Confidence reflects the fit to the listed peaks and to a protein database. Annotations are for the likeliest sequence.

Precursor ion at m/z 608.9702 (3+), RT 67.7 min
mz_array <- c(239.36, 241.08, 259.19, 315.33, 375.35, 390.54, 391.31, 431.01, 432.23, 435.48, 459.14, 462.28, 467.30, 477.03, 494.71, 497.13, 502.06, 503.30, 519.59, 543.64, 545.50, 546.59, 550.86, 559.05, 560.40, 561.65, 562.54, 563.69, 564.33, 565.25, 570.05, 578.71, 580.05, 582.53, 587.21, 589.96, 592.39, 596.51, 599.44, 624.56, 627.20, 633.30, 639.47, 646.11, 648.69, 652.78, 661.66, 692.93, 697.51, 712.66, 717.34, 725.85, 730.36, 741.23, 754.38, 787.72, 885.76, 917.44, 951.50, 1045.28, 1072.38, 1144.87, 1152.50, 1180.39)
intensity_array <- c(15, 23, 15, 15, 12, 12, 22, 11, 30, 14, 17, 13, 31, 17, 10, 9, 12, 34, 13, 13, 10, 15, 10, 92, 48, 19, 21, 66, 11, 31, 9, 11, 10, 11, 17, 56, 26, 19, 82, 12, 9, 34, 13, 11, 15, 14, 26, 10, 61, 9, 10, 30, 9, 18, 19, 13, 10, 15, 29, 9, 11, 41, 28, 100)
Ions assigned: 375.35 y(4), 432.23 y(5), 503.30 y(6), 560.40 y(7), 730.36 y(9), 951.50 b(13), 1152.50 b(16), 633.30 b(17)(2+), 697.51 b(19)(2+), 725.85 b(20)(2+), 754.38 b(21)(2+), 467.30 b(13)-H2O(2+), 624.56 b(17)-H2O(2+)
ID: GGGGGGGLNGGPLSGGLGAGGNGK, probability 90%
Formula: C73H121N27O28 | Mass error: +0.7 ppm | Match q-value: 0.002 | Protein match: Uncharacterized protein (TNCV_844411, A0A8X7BLG6) | Location: 106-129 | Organism: Trichonephila clavipes | Observed mass: 1823.889 Da | Order not fixed by the main ion series: G1-L13, S14-G15, N22-K24

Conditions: The specimen is from Trichonephila clavipes. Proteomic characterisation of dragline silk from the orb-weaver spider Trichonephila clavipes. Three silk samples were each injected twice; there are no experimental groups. Conditions of this sample: material: dragline silk. Proteins were proteolysed with trypsin. MS/MS acquired on LTQ Orbitrap. Fragment m/z values are accurate only to about 0.5.